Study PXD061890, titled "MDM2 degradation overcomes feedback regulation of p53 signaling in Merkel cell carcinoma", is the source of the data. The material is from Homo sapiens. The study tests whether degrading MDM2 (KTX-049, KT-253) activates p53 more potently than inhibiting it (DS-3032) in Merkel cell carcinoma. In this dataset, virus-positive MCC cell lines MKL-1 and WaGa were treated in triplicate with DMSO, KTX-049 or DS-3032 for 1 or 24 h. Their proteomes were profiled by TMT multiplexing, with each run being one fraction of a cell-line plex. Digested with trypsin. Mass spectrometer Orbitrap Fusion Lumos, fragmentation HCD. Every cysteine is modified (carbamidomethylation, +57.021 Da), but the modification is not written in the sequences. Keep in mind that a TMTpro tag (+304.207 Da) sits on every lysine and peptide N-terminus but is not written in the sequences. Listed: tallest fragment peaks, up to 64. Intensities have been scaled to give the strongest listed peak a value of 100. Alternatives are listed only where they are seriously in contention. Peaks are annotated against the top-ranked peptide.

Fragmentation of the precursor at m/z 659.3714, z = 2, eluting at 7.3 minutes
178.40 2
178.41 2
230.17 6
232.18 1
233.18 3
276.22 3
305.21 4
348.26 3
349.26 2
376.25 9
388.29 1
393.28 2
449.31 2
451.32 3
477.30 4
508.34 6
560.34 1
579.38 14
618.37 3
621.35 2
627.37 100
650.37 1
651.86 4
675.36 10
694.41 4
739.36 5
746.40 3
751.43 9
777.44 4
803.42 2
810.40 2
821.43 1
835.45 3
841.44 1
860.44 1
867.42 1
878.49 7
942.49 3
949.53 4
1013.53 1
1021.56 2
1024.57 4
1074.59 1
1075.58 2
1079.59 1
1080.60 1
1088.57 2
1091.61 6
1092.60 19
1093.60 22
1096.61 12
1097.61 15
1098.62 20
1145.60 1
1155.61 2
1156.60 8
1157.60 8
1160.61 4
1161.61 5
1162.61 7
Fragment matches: 627.37: precursor-CH4SO^2+, 579.38: y(3), 675.36: b(4)-CH4SO, 376.25: b(1), 878.49: y(6)-CH4SO, 508.34: y(2), 739.36: b(4), 694.41: y(4), 477.30: b(2), 777.44: y(5)-CH4SO, 305.21: intact tag, 746.40: b(5)-CH4SO, 451.32: y(1), 348.26: a(1), 942.49: y(6), 803.42: b(6)-CH4SO, 449.31: a(2), 810.40: b(5), 560.34: b(3)-CH4SO, 650.37: precursor-H2O^2+, 841.44: y(5), 867.42: b(6)
Leading candidate: ATM[Oxidation]DAGK (prob. 0.99)
Mods: oxidation on M3
Explained intensity: 50%
Bond coverage: 6 of 6
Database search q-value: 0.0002
Species: Homo sapiens
Observed mass: 1316.728 Da